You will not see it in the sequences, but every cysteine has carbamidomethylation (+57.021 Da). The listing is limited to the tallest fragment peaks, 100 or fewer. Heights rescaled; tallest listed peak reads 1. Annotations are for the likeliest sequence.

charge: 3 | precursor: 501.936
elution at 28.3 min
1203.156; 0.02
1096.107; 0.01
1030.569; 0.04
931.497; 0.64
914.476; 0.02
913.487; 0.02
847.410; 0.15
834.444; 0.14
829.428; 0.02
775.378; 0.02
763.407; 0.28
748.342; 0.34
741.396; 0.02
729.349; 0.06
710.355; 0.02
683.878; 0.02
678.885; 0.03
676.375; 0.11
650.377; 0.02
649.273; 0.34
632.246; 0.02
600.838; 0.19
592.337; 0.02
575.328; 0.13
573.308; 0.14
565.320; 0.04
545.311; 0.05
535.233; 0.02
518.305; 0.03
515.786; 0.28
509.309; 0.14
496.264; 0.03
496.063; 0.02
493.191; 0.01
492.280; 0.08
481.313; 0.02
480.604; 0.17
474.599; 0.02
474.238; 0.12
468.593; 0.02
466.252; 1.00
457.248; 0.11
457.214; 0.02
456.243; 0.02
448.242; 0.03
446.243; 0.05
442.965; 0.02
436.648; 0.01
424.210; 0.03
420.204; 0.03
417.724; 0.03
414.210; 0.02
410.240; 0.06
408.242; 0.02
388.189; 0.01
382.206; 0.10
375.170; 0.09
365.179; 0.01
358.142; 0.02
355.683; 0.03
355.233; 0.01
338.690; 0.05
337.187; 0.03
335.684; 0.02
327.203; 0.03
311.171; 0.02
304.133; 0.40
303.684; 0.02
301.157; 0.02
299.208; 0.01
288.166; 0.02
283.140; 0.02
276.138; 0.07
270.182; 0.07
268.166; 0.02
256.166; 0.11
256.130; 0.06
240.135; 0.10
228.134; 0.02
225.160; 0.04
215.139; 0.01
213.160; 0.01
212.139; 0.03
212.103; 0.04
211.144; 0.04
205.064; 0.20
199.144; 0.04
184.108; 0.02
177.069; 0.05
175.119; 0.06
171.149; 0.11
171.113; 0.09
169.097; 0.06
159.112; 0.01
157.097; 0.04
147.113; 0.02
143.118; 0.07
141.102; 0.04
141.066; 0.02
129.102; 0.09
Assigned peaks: 175.119 [y1 +R], 518.305 [y4 +NTK], 575.328 [y5 +G], 288.166 [y5++], 676.375 [y6 +T], 338.690 [y6++], 763.407 [y7 +S], 382.206 [y7++], 834.444 [y8 +A], 417.724 [y8++], 931.497 [y9 +P], 466.252 [y9++], 1030.569 [y10 +V], 515.786 [y10++], 565.320 [y11++ +V], 600.838 [y12++ +A], 650.377 [y13++ +V], 678.885 [y14++ +G], 205.064 [b2 +M(+15.99)G], 304.133 [b3 +V], 375.170 [b4 +A], 474.238 [b5 +V], 573.308 [b6 +V], 741.396 [b8 +PA], 913.487 [y9-H2O], 914.476 [y9-NH3], 457.248 [y9-H2O++], 141.066 [b2-CH4SO], 240.135 [b3-CH4SO], 311.171 [b4-CH4SO], 410.240 [b5-CH4SO], 509.309 [b6-CH4SO], 177.069 [a2], 276.138 [a3], 446.243 [a5], 545.311 [a6], 480.604 [parent-CH4SO+++], 496.264 [parent-NH3+++], 129.102 [int(GV-CO)], 141.102 [int(PA-CO)], 143.118 [int(VA-CO)], 157.097 [int(GV)], 169.097 [int(PA)], 171.113 [int(VA)], 171.149 [int(VV-CO)], 199.144 [int(VV)], 228.134 [int(GVA)], 256.130 [int(PAS)], 268.166 [int(VPA)], 270.182 [int(VAV)], 327.203 [int(GVAV)]
Peptide call: M(+15.99)GVAVVPASTGNTKR (prob. 0.99)
Chemical formula: C62H110N20O21S
Protein: Phenylacetate-coenzyme A ligase (cbdbA988, A0A916KML4)
Position in protein: 152-166
Observed mass: 1502.786 Da

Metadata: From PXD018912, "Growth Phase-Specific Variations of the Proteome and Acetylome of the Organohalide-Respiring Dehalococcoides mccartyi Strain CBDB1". The sample is from Dehalococcoides mccartyi CBDB1. Sample details: strain: CBDB1; material: cells; medium: carbonate-buffered synthetic medium with acetate, hydrogen and 1,2,3-trichlorobenzene. Protease: trypsin.